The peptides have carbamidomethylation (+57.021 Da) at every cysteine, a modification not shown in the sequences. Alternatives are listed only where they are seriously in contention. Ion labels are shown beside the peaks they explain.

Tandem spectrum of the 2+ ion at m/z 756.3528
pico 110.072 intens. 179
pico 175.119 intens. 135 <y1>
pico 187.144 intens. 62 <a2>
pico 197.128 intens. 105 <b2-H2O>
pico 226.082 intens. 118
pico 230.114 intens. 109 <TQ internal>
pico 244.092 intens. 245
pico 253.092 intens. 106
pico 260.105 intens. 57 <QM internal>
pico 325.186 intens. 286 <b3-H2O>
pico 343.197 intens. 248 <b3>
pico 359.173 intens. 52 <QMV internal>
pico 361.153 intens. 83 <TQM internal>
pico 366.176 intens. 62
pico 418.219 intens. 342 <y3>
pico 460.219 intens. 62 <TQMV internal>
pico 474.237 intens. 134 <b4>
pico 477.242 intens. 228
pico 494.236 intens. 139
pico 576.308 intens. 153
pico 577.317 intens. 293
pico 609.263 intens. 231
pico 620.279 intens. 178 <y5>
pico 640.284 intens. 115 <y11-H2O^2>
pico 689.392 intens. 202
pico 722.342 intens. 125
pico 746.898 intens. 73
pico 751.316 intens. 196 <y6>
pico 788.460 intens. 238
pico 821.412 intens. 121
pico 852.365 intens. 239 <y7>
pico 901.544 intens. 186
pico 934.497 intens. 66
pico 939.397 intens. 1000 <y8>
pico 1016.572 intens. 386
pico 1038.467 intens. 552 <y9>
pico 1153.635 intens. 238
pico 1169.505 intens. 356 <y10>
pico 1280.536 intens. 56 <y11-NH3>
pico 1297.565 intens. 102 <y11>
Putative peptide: LTQMVSTMSDGWR (confidence 99%)
Modifications: none; Calculated mass: 1510.6908 Da; Precursor mass error: +0.1 ppm; Matched intensity: 57%; Protein: BTB/POZ domain-containing protein KCTD17 (KCTD17, Q8N5Z5); Residues: 147-159; Order not fixed by the main ion series: L1-T2, S9-D10, G11-W12

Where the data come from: Taxonomy: Homo sapiens. Tandem mass spectra were obtained by HCD.